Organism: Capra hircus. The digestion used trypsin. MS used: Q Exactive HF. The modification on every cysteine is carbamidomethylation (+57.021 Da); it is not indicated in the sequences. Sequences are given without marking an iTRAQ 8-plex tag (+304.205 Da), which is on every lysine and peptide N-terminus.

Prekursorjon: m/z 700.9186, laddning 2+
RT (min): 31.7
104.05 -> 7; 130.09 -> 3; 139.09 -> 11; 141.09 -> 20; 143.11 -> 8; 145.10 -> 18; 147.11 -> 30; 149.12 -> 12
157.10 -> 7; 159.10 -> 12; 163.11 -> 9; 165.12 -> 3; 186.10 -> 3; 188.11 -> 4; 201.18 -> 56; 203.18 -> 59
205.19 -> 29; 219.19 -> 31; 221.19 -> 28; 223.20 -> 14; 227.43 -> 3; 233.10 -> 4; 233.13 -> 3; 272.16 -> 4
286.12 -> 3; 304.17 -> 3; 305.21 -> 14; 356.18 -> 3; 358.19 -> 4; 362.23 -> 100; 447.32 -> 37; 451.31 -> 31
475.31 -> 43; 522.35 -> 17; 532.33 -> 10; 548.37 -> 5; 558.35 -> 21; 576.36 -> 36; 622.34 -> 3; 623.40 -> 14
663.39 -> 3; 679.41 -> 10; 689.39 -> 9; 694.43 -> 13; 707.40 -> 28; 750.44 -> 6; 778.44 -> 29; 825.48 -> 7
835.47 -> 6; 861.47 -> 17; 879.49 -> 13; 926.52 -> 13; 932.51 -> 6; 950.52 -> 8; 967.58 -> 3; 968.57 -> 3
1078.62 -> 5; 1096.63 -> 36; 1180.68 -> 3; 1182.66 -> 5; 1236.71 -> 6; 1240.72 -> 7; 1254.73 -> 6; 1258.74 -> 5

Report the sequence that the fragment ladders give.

The 2+ precursor ion, m/z 700.9186, has neutral mass 1399.823 Da.

The y series goes from the C-terminus, and its starting value is water plus a proton (19.018):
y1 451.31: +432.29 = K(+304.21)
y2 522.35: +71.04 = A
y3 623.40: +101.05 = T
y4 694.43: +71.03 = A
y5 825.48: +131.05 = M
y6 926.52: +101.04 = T
Delta (MH+ - last y): 474.31 = possibly A + V, or G + L/I, after taking off the terminal +304.21 (order not shown)

b ladder as read from the N-terminus, with a proton (1.007) as the base:
b1 362.23: +361.22 = G with the terminal +304.21
b2 475.31: +113.08 = L/I
b3 576.36: +101.05 = T
b4 707.40: +131.04 = M
b5 778.44: +71.04 = A
b6 879.49: +101.05 = T
b7 950.52: +71.03 = A
Between the last b ion and the whole peptide (MH+ - H2O): 432.30 = K(+304.21)

Result: GITMATAK, 1399.832 Da (calculated). The steps do not tell L from I, so the letters chosen there are not shown by the ladders.

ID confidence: very strong, 99%
Fragment annotation:
| m/z | ion |
|---|---|
| 104.05 | immonium M |
| 305.21 | tag ion |
| 362.23 | b1 |
| 447.32 | a2 |
| 451.31 | y1 |
| 475.31 | b2 |
| 522.35 | y2 |
| 548.37 | a3 |
| 558.35 | b3-18 |
| 576.36 | b3 |
| 623.40 | y3 |
| 679.41 | a4 |
| 689.39 | b4-18 |
| 694.43 | y4 |
| 707.40 | b4 |
| 750.44 | a5 |
| 778.44 | b5 |
| 825.48 | y5 |
| 861.47 | b6-18 |
| 879.49 | b6 |
| 926.52 | y6 |
| 932.51 | b7-18 |
| 950.52 | b7 |